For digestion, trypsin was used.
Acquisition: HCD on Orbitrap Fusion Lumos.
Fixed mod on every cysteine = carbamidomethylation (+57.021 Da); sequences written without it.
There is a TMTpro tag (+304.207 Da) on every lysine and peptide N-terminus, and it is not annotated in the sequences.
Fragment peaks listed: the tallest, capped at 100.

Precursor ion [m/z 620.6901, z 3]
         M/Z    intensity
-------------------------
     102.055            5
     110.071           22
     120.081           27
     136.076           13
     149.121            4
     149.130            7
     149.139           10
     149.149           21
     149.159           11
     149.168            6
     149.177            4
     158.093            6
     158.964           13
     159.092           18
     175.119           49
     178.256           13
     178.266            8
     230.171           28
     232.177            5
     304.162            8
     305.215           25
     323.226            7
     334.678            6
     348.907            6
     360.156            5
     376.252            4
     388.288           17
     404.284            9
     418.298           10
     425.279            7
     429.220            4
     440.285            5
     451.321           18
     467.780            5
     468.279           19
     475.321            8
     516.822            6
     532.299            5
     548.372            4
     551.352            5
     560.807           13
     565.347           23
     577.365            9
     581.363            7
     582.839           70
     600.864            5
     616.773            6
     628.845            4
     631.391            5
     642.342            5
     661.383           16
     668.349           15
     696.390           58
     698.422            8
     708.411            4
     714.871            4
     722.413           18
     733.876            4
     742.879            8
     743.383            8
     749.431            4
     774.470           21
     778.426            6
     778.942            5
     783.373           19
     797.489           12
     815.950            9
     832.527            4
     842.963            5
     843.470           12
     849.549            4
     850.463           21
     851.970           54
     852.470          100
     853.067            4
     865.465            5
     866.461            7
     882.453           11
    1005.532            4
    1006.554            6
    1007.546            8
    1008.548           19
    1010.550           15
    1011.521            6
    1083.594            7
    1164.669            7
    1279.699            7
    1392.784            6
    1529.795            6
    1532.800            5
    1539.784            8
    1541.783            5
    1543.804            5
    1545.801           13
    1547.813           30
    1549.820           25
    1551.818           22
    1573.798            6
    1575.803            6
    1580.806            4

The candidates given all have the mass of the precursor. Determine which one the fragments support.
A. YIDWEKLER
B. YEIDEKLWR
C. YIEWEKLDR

A (YIDWEKLER). Ion matches (b and y): 14 for A, 4 for B and 6 for C.

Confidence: near certain
Fragment annotation: 582.839 = y6^2, 696.390 = b3, 175.119 = y1, 305.215 = tag ion, 468.279 = b1, 159.092 = W immonium, 722.413 = b6^2, 136.076 = Y immonium, 843.470 = b8^2, 304.162 = y2, 1279.699 = y7, 425.279 = y4^2, 1164.669 = y6, 581.363 = b2, 158.093 = y1-NH3, 1011.521 = b5, 1392.784 = y8, 102.055 = E immonium, 440.285 = a1, 832.527 = y4-NH3, 849.549 = y4